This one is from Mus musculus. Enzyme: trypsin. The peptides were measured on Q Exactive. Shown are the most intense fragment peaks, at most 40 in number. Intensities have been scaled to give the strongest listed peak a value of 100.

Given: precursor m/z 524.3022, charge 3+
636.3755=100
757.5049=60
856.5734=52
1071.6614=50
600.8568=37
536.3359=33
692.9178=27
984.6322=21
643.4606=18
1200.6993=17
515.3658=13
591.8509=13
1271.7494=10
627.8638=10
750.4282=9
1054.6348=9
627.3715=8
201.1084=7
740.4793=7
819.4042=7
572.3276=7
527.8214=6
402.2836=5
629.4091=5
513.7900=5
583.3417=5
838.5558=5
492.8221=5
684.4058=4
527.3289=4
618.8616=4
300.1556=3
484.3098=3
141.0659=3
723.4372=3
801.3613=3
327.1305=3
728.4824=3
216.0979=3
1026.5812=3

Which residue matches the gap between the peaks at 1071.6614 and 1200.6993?
Here the gap is 129.0379, a match for glutamate (E) with its residue mass of 129.0426.

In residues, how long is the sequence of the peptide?
A total of 14 residues.

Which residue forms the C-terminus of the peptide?
K, that is, lysine.

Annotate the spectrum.
402.2836 [y3] | 515.3658 [y4] | 643.4606 [y5] | 757.5049 [y6] | 856.5734 [y7] | 984.6322 [y8] | 492.8221 [y8++] | 1071.6614 [y9] | 536.3359 [y9++] | 1200.6993 [y10] | 600.8568 [y10++] | 1271.7494 [y11] | 636.3755 [y11++] | 692.9178 [y12++] | 750.4282 [y13++] | 300.1556 [b3] | 740.4793 [y6-NH3] | 484.3098 [y8-NH3++] | 1054.6348 [y9-NH3] | 527.3289 [y9-H2O++] | 527.8214 [y9-NH3++] | 591.8509 [y10-H2O++] | 627.3715 [y11-H2O++] | 627.8638 [y11-NH3++] | 684.4058 [y12-NH3++] | 216.0979 [int SQ]

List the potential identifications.
* ADIAESQVNKLRVK (99%)

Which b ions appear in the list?
b3.

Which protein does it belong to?
Myosin-2 (Myh2, G3UW82), residues 1917 to 1930 (other genes whose proteins hold it: 3).

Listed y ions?
y3, y4, y5, y6, y7, y8, y9, y10, y11, y12 and y13.

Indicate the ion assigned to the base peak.
It is y11++ at m/z 636.3755: the last 11 residues (AESQVNKLRVK), charge 2+.